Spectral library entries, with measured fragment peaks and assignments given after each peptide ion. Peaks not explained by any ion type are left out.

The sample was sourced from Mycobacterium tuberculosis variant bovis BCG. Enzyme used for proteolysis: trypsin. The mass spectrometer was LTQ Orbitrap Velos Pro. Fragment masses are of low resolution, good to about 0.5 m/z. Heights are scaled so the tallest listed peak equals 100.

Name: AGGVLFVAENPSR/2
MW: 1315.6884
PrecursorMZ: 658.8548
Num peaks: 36
257.2 9 a(4)
285.1 10 b(4)
359.2 30 y(3)
370.2 10 a(5)
398.2 22 b(5)
399.3 4 b(5) isotope
473.3 47 y(4)
474.3 6 y(4) isotope
527.3 7 b(6)-H2O
545.3 44 b(6)
546.3 8 b(6) isotope
602.3 53 y(5)
603.3 8 y(5) isotope
616.4 17 a(7)
626.4 8 b(7)-H2O
627.4 4 b(7)-H2O isotope
644.4 60 b(7)
645.5 15 b(7) isotope
673.3 100 y(6)
674.3 23 y(6) isotope
687.4 4 a(8)
697.5 5 b(8)-H2O
715.4 31 b(8)
716.5 7 b(8) isotope
772.4 83 y(7)
773.4 20 y(7) isotope
826.4 17 b(9)-H2O
844.4 33 b(9)
845.5 8 b(9) isotope
919.5 80 y(8)
920.5 25 y(8) isotope
941.5 11 b(10)-NH3
958.6 26 b(10)
959.5 8 b(10) isotope
1032.6 35 y(9)
1033.6 16 y(9) isotope
Est. probability: 99%